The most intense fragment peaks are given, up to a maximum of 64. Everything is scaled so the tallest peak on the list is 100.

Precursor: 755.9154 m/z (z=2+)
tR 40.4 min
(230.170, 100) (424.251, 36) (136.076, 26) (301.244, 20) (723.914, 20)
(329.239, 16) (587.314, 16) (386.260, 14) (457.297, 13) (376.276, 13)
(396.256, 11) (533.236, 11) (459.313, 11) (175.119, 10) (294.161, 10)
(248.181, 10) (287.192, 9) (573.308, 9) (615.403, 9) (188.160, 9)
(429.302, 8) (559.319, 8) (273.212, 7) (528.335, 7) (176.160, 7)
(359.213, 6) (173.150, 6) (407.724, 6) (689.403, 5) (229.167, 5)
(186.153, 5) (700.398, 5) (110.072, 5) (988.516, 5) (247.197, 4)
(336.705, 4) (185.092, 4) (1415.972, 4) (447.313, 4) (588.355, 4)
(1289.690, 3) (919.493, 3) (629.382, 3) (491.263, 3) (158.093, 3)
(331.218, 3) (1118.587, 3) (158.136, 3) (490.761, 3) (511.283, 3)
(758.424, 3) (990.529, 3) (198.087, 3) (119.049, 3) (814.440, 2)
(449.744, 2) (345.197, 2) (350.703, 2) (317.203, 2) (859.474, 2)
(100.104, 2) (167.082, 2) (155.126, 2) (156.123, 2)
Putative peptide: [+229.1629]-VGAATETEM[+15.9949]K[+229.1629]
Reliability: 0.99
Not ruled out: nothing close
Molecular formula: C58[13C]8H113N13[15N]2O22S
Calculated mass: 1509.8114 Da
Mass error: +3.2 ppm
Share of listed intensity explained: 46%
Bonds covered: 9 of 9
Source protein: Chaperonin GroEL, chloroplastic (groEL, Q4G3D5)
Protein positions: 381-390
Taxon: Emiliania huxleyi
Neutral mass: 1509.816 Da
Order not shown by the fragments: none
Fragment annotation:
376.276  y1
329.239  b1
386.260  b2
457.297  b3
528.335  b4
629.382  b5
758.424  b6
859.474  b7
988.516  b8
459.313  y2-CH4SO
588.355  y3-CH4SO
689.403  y4-CH4SO
919.493  y6-CH4SO
990.529  y7-CH4SO
1118.587  y9-CH4SO
301.244  a1
429.302  a3
723.914  p-CH4SO^2
230.170  intact tag

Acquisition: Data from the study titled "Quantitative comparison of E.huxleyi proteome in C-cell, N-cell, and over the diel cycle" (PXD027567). The sample was taken from Emiliania huxleyi. Peptides were generated by digestion with trypsin. MS2 spectra: HCD, acquired on Q Exactive HF.